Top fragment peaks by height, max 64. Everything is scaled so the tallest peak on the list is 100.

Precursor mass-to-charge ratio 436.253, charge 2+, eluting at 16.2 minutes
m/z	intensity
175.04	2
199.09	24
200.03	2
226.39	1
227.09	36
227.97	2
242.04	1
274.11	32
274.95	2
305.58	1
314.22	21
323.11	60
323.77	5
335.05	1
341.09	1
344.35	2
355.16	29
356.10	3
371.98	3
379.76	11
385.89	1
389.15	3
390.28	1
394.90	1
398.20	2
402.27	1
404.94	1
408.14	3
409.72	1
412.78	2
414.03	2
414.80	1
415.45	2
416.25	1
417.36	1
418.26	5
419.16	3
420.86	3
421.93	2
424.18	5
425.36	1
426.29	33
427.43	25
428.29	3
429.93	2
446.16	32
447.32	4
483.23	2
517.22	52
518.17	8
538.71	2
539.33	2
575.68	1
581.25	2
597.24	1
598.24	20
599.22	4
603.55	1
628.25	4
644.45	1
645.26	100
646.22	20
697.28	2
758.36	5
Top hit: ILQAGDVR (99%)
Chemical formula: C37H66N12O12
Calculated monoisotopic mass: 870.4923 Da
Backbone bonds with an ion: 7 of 7
Stretches of unproven order: none
Assignments: 175.04 -> y1, 274.11 -> y2, 389.15 -> y3, 446.16 -> y4, 517.22 -> y5, 645.26 -> y6, 323.11 -> y6^2, 758.36 -> y7, 379.76 -> y7^2, 227.09 -> b2, 355.16 -> b3, 426.29 -> b4, 483.23 -> b5, 598.24 -> b6, 697.28 -> b7, 628.25 -> y6-17, 314.22 -> y6-18^2, 408.14 -> b4-18, 199.09 -> a2, 398.20 -> a4, 356.10 -> b3 isotope, 390.28 -> y3 isotope, 447.32 -> y4 isotope, 518.17 -> y5 isotope, 599.22 -> b6 isotope, 646.22 -> y6 isotope

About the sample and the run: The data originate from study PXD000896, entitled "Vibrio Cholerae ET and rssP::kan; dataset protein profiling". Species: Vibrio cholerae. The study asks how the rhomboid-like protease rhombosortase (RssP) affects the release of GlyGly-CTERM proteins such as the serine protease VesB by Vibrio cholerae. Culture supernatants of wild type and an rssP::kan insertion mutant grown in LB were pooled from three experiments, separated by SDS-PAGE into ten gel segments and compared by spectral counting. Conditions of this sample: strain: N16961 (El Tor O1); material: culture supernatant; genotype: wild type; medium: LB broth; fraction: gel segment 10. Proteolysis was carried out with trypsin. The instrument was LTQ Orbitrap Velos. Fragment m/z values are accurate only to about 0.5.